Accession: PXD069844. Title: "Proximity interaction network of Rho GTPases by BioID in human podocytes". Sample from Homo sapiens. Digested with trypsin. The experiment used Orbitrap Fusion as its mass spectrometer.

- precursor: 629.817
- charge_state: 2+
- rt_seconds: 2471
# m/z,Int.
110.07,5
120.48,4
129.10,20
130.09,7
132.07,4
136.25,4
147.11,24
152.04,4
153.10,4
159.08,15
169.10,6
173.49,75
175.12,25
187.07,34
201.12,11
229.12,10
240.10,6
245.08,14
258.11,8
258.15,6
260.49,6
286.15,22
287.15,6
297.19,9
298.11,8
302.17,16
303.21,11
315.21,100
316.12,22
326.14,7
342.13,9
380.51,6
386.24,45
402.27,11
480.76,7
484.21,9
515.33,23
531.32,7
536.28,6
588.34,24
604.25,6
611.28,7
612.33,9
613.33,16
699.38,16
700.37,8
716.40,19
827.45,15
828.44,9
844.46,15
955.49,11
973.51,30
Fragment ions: [(129.10, "y1-H2O"), (130.09, "y1-NH3"), (147.11, "y1"), (159.08, "a2"), (187.07, "b2"), (258.15, "a3"), (286.15, "b3"), (303.21, "y2"), (402.27, "y3"), (531.32, "y4"), (588.34, "y5"), (699.38, "y6-NH3"), (716.40, "y6"), (827.45, "y7-NH3"), (844.46, "y7"), (955.49, "y8-H2O"), (973.51, "y8")]
Rank 1: DAVEQQGEVK(+27.99)K
Estimated probability: 0.90
Mods: formylation on K10
Chemical formula: C52H87N15O21
Calculated monoisotopic mass: 1257.6201 Da
Intensity explained: 36%
Protein: Cell growth-regulating nucleolar protein (LYAR, Q9NX58)
Location: 176-186
Organism: Homo sapiens
Precursor neutral mass: 1257.619 Da
Order not shown by the fragments: D1-A2